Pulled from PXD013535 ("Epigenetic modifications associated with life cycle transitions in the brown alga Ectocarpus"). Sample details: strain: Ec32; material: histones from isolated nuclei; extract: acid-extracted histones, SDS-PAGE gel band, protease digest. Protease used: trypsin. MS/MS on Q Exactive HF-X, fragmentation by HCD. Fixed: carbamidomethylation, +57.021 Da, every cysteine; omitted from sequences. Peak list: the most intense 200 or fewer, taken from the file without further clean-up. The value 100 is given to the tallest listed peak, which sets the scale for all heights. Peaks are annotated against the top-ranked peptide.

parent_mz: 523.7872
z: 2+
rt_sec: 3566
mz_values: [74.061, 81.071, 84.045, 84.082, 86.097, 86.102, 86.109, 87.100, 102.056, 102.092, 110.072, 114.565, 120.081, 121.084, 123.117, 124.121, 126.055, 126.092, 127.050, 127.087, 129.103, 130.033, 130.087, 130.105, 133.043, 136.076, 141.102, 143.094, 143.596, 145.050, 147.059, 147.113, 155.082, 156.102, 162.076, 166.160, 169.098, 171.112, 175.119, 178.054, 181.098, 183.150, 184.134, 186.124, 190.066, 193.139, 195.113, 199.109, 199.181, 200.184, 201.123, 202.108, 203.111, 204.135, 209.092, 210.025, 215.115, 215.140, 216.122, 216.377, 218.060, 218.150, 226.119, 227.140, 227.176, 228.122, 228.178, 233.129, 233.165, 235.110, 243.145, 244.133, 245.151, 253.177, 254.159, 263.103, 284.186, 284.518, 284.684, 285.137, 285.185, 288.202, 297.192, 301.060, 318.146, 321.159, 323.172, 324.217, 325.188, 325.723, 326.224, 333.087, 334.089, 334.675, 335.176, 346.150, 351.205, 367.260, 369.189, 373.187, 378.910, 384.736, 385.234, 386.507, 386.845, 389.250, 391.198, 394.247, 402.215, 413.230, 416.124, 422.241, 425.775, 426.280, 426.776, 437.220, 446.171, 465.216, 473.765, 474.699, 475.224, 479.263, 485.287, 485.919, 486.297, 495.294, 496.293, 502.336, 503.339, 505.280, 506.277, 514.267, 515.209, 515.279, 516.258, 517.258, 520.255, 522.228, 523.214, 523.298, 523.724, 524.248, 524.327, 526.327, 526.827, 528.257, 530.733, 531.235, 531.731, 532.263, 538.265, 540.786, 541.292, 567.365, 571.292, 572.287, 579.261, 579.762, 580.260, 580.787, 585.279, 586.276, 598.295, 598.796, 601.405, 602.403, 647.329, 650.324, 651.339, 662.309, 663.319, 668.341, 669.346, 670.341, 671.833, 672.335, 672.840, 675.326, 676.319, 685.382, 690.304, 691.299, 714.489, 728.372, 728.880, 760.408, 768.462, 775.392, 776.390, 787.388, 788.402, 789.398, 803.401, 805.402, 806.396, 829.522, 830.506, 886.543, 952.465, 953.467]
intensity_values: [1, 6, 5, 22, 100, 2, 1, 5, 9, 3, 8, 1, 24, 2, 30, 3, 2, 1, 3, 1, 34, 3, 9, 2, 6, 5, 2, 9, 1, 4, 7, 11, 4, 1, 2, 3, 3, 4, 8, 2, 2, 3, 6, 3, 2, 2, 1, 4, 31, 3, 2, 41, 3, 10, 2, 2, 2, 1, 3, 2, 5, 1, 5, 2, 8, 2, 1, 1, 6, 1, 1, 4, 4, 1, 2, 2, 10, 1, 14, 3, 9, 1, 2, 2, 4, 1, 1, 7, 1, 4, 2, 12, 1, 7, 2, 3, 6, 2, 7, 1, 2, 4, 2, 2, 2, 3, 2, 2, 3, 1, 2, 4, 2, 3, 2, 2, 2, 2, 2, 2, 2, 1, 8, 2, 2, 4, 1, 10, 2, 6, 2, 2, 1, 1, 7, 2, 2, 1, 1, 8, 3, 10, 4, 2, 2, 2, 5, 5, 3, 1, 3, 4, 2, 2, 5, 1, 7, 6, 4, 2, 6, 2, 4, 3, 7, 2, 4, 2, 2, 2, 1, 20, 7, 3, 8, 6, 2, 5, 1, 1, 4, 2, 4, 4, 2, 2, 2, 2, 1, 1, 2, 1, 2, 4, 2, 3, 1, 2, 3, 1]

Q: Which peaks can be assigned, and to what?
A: 74.061 T immonium, 86.097 L/I immonium, 87.100 L/I immonium M+1, 133.043 a1+, 175.119 y1+, 190.066 a2+, 218.060 b2+, 288.202 y2+, 333.087 b3+, 334.089 b3+ M+1, 389.250 y3+, 446.171 b4+, 502.336 y4+, 503.339 y4+ M+1, 515.279 parent-NH3++, 601.405 y5+, 602.403 y5+ M+1, 714.489 y6+, 829.522 y7+, 886.543 y8+

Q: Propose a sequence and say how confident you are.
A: CGDLVLTLR, probability 99%
Probably mixed in: ILFDKFHPGYFGK (3+), giving 147.113 y1+, 204.135 y2+, 227.176 b2+, 351.205 y3+, 514.267 y4+, 571.292 y5+, 668.341 y6+, 805.402 y7+, 952.465 y8+